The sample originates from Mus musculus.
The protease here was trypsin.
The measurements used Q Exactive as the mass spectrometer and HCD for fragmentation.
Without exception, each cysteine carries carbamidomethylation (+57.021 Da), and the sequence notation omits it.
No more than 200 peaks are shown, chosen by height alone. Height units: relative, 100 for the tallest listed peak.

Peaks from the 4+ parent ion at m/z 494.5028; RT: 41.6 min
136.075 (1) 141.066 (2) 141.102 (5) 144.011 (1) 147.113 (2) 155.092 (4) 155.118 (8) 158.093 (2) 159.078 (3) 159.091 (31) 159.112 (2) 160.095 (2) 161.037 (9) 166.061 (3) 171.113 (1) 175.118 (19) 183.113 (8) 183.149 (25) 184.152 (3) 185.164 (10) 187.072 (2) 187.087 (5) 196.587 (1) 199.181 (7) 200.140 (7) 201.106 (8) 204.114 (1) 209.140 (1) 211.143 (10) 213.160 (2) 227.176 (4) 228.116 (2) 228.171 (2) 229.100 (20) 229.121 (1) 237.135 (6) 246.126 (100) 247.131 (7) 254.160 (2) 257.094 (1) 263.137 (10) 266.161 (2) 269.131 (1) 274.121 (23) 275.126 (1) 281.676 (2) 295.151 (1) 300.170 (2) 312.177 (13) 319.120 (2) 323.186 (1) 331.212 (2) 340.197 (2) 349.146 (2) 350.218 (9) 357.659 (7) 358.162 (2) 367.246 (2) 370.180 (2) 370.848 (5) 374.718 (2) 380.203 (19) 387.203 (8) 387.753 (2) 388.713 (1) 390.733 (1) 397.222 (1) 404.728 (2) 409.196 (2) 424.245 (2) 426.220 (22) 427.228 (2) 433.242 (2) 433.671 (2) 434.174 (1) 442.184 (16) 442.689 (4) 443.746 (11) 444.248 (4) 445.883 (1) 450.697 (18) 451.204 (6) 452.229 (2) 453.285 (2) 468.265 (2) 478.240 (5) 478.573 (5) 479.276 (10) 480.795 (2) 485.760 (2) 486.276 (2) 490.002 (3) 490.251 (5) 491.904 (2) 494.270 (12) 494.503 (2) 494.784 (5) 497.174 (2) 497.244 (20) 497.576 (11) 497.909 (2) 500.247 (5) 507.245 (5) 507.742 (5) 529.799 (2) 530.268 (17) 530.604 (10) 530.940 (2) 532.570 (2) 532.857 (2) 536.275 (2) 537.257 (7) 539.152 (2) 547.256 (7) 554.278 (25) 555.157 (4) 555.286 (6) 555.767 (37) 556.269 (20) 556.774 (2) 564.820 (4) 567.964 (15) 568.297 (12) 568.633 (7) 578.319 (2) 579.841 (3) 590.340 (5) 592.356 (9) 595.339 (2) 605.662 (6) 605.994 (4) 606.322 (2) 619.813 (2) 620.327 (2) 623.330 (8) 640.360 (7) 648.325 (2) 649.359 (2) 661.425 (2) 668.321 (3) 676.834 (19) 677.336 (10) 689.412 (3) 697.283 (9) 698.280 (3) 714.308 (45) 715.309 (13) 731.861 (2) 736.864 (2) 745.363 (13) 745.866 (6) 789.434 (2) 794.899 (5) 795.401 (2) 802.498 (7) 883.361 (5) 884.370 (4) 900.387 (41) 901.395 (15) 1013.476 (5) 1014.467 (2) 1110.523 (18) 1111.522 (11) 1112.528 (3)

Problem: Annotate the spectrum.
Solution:
246.126 a2
714.308 y5
900.387 y6
555.767 y8^2+
159.091 immonium W
554.278 y4
183.149 internal PI-CO
274.121 b2
426.220 y3
497.244 y10^3+
556.269 y8^2+ isotope
676.834 y9^2+
175.118 y1
380.203 internal HK(+114.04)
1110.523 y8
450.697 y6^2+
530.268 y11^3+
442.184 y6-NH3^2+
901.395 y6 isotope
567.964 y12^3+
715.309 y5 isotope
312.177 y2
745.363 y10^2+
568.297 y12^3+ isotope
497.576 y10^3+ isotope
1111.522 y8 isotope
677.336 y9^2+ isotope
530.604 y11^3+ isotope
211.143 internal PI
185.164 internal IV-CO
592.356 internal IVHK(+114.04)
697.283 y5-NH3
350.218 internal IVH
387.203 b3
623.330 b5
247.131 a2 isotope
199.181 internal LI-CO
547.256 y8-NH3^2+
357.659 y5^2+
568.633 y12^3+ 2nd isotope
537.257 y4-NH3
237.135 internal VH
555.286 y4 isotope
745.866 y10^2+ isotope
605.662 y13^3+
370.848 y8^3+
507.245 y7^2+
883.361 y6-NH3
590.340 internal HK(+114.04)PI
490.251 precursor-NH3^4+
1013.476 y7
507.742 y7^2+ isotope
794.899 y11^2+
442.689 y6-NH3^2+ isotope
605.994 y13^3+ isotope
227.176 internal LI
884.370 y6-NH3 isotope
698.280 y5-NH3 isotope
668.321 y9-NH3^2+
490.002 precursor-H2O^4+
1112.528 y8 2nd isotope
184.152 internal PI-CO isotope
409.196 y3-NH3
530.940 y11^3+ 2nd isotope
453.285 internal K(+114.04)PI
494.503 precursor^4+
556.774 y8^2+ 2nd isotope
529.799 b8-NH3^2+
595.339 a5
160.095 immonium W isotope
497.909 y10^3+ 2nd isotope
340.197 internal K(+114.04)P
300.170 internal IW
433.242 b6^2+
795.401 y11^2+ isotope
486.276 b4
468.265 b4-H2O
358.162 y5^2+ isotope
349.146 y5-NH3^2+
213.160 internal IV
158.093 y1-NH3
397.222 internal PIW
209.140 internal VH-CO
275.126 b2 isotope
295.151 y2-NH3
269.131 y4-NH3^2+

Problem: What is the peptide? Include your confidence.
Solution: CLIVHK(+114.04)PIWCQNHR
Match probability: 99%

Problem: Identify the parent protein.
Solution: C3a anaphylatoxin chemotactic receptor (C3ar1, O09047), residues 121 to 134.

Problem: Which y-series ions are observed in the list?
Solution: y1, y2, y3, y4, y5, y6, y7, y8, y9, y10, y11, y12 and y13.